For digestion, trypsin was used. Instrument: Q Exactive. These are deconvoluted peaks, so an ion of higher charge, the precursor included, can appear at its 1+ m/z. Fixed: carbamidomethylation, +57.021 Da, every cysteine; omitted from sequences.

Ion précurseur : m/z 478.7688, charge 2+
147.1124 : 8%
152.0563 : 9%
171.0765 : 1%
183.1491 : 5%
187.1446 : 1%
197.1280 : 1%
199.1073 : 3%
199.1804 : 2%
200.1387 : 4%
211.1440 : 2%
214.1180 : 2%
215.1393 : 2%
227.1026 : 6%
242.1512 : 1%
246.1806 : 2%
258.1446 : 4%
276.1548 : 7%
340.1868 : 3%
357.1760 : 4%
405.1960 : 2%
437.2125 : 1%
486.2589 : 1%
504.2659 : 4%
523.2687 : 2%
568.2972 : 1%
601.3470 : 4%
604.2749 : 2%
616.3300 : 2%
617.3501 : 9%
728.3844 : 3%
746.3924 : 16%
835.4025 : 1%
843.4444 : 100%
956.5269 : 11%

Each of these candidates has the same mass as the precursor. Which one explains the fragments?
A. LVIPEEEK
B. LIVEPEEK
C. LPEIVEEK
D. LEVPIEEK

Final answer: C, LPEIVEEK. Looking at matched b and y ions, we get 4 for A, 4 for B, 9 for C and 4 for D.

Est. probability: 0.99
Fragment matches:
  147.1124 y1
  183.1491 a2
  199.1073 int. PE-CO
  211.1440 b2
  227.1026 int. PE
  258.1446 y2-H2O
  276.1548 y2
  340.1868 b3
  405.1960 y3
  486.2589 y4-H2O
  504.2659 y4
  568.2972 int. PEIVE
  617.3501 y5
  728.3844 y6-H2O
  746.3924 y6
  843.4444 y7
  956.5269 prec